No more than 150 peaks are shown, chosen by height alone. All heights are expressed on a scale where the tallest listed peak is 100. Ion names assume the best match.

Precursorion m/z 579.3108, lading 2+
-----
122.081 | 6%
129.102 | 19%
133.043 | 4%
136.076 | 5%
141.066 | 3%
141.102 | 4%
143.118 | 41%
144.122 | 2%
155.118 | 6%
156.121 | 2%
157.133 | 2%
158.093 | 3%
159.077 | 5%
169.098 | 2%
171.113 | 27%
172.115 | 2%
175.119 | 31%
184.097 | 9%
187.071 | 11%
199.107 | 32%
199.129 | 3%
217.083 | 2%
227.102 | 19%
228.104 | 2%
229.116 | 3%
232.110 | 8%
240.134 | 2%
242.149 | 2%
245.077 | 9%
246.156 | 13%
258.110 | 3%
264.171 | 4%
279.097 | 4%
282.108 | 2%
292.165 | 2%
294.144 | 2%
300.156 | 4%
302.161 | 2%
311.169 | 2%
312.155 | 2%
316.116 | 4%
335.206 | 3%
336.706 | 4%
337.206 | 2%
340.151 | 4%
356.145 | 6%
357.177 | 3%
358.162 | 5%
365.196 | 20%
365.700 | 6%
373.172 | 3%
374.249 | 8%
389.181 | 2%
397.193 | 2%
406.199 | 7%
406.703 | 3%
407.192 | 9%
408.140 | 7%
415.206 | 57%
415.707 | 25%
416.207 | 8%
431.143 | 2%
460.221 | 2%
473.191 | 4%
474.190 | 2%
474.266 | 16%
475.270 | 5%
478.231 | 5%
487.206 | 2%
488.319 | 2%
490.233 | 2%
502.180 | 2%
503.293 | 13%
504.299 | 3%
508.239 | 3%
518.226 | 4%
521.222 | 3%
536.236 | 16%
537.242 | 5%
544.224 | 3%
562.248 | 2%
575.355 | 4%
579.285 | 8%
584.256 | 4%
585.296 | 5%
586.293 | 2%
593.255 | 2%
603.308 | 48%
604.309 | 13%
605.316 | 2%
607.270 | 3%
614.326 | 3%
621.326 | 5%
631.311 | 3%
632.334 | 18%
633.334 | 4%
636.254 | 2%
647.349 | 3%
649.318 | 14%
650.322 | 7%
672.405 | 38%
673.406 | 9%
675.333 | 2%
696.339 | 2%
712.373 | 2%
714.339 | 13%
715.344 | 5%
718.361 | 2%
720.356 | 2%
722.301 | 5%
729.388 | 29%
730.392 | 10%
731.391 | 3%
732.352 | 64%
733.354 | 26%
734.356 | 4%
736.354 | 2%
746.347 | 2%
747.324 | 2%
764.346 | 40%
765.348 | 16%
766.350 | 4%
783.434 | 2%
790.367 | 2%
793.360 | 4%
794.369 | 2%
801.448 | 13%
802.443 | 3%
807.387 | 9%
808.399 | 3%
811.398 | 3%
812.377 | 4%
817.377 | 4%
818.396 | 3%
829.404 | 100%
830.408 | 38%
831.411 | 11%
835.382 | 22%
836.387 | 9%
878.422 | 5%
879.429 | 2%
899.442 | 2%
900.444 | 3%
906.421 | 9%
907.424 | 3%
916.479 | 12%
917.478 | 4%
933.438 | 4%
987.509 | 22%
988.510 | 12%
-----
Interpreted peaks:
175.12,y1 +R
488.32,y4 +TVI
575.36,y5 +S
672.41,y6 +P
336.71,y6^2+
801.45,y7 +E
916.48,y8 +D
987.51,y9 +A
171.11,b2 +AV
242.15,b3 +A
357.18,b4 +D
158.09,y1-NH3
783.43,y7-H2O
899.44,y8-NH3
143.12,a2
144.12,a2 M+1
172.12,b2 M+1
337.21,y6^2+ M+1
673.41,y6 M+1
917.48,y8 M+1
988.51,y9 M+1
Best match: AVADEPSTVIR (high, 99%)
Elemental formula: C49H84N14O18; Monoisotopic mass: 1156.6088 Da; Mass error: -1.5 ppm; Intensity explained: 18%; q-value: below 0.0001; From protein: DNA mismatch repair protein MutS (mutS, Q1LPG5); Residues: 449-459; Precursor neutral mass: 1156.607 Da

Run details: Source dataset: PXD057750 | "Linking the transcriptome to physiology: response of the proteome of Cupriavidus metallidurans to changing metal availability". This sample is of Cupriavidus metallidurans CH34 origin. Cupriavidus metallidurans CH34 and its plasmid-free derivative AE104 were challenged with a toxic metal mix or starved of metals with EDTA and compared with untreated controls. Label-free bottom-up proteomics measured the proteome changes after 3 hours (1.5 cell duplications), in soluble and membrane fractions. Recorded for this sample: medium: Tris-buffered mineral salt medium with sodium gluconate. Proteins were proteolysed with trypsin. The instrument in this experiment was Orbitrap Exploris 480; ions were fragmented by HCD.